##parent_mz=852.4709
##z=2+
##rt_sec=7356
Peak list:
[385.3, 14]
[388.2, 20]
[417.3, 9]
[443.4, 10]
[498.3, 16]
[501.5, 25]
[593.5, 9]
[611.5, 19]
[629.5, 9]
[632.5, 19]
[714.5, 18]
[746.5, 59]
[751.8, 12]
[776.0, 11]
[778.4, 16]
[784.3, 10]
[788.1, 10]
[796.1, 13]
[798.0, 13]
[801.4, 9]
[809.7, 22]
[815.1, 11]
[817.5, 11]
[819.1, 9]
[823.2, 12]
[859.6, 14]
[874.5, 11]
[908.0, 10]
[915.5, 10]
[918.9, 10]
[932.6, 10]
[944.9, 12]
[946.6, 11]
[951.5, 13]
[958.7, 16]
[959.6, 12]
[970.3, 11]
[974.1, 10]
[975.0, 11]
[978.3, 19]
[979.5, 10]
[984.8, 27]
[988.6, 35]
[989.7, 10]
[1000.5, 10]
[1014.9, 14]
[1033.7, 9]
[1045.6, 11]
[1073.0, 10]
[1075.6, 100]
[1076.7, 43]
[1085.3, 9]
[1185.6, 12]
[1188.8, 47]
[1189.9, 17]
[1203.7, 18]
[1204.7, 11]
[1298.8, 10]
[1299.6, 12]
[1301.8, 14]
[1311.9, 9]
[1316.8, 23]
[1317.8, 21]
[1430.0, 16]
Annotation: 1075.6: y9, 746.5: y6, 1188.8: y10, 1076.7: y9 isotope, 988.6: y8, 501.5: y4, 1316.8: b12, 1317.8: b12 isotope, 388.2: y3, 611.5: b6-H2O, 632.5: y5, 1203.7: b11, 1189.9: y10 isotope, 958.7: b9, 1430.0: b13, 498.3: b5-H2O, 385.3: b4-H2O, 1301.8: y11, 859.6: y7, 1185.6: b11-H2O, 959.6: b9 isotope, 1204.7: b11 isotope, 817.5: a8, 1298.8: b12-H2O, 989.7: y8 isotope, 629.5: b6
Rank 1: SVSELISEINMLIQK (0.90)
Molecular formula: C74H130N18O25S | Precursor error: +5.7 ppm | Explained intensity: 58% | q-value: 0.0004 | Precursor neutral mass: 1702.927 Da | Order not fixed by the main ion series: S1-E4, Q14-K15

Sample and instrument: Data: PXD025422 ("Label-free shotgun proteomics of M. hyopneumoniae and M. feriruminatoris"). Species listed for the study: Mesomycoplasma hyopneumoniae 232 and Mycoplasma feriruminatoris. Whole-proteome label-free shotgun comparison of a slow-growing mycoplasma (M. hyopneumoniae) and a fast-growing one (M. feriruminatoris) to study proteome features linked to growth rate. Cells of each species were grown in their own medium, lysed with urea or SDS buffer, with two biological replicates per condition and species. Conditions of this sample: strain: 232; material: cells; medium: Hayflick medium without glucose with 0.5% sodium pyruvate; time: 48 h growth. The protein sample was treated with trypsin for digestion. Data were collected with CID fragmentation on LTQ Orbitrap Velos. Fragment tolerance: 0.5 m/z.